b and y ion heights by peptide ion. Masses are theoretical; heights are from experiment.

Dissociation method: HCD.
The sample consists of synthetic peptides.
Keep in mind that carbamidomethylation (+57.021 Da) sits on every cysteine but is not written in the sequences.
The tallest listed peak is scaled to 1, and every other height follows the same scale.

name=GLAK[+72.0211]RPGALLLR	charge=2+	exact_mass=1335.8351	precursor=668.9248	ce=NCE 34
171.113 0.188 b2+ | 175.119 0.949 y1+ | 242.150 0.085 b3+ | 288.203 0.099 y2+ |
370.245 0.023 y7++ | 401.287 0.030 y3+ | 412.243 0.039 b8++ | 442.266 0.045 b4+ |
448.295 0.024 y8++ | 468.785 0.049 b9++ | 525.327 0.044 b10++ | 548.353 0.052 y9++ |
583.872 0.039 y10++ | 598.367 0.259 b5+ | 642.430 0.040 y6+ | 739.482 1.000 y7+ |
823.478 0.079 b8+ | 936.562 0.208 b9+ | 1049.647 0.267 b10+ | 1162.731 0.374 b11+

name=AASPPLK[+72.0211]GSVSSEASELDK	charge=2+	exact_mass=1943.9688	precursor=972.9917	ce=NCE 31
143.081 0.032 b2+ | 147.113 0.141 y1+ | 230.114 0.055 b3+ | 262.140 0.060 y2+ |
327.166 0.037 b4+ | 375.224 0.033 y3+ | 424.219 0.010 b5+ | 532.759 0.017 y10++ |
537.303 0.007 b6+ | 576.275 0.006 y11++ | 591.298 0.048 y5+ | 642.328 0.007 b13++ |
662.336 0.106 y6+ | 721.362 0.004 b15++ | 737.419 0.117 b7+ | 791.378 0.026 y7+ |
794.441 0.031 b8+ | 809.912 0.015 y15++ | 858.439 1.000 y16++ | 878.410 0.059 y8+ |
881.473 0.004 b9+ | 901.955 0.058 y17++ | 937.473 0.016 y18++ | 965.442 0.044 y9+ |
1064.511 0.037 y10+ | 1151.543 0.083 y11+ | 1208.564 0.225 y12+ | 1408.680 0.047 y13+ |
1570.760 0.040 b16+ | 1618.817 0.160 y15+ | 1715.870 0.007 y16+

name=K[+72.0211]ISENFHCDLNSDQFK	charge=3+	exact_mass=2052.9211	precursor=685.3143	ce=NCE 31
147.113 1.000 y1+ | 201.123 0.523 b3++ | 294.181 0.287 y2+ | 314.207 0.219 b2+ |
401.239 0.209 b3+ | 422.240 0.172 y3+ | 537.267 0.162 y4+ | 602.259 0.031 b9++ |
624.299 0.171 y5+ | 644.325 0.418 b5+ | 738.342 0.186 y6+ | 791.393 0.115 b6+ |
816.852 0.013 b13++ | 851.426 0.126 y7+ | 966.453 0.307 y8+ | 1088.483 0.049 b8+ |
1203.510 0.029 b9+ | 1263.542 0.009 y10+ | 1316.594 0.005 b10+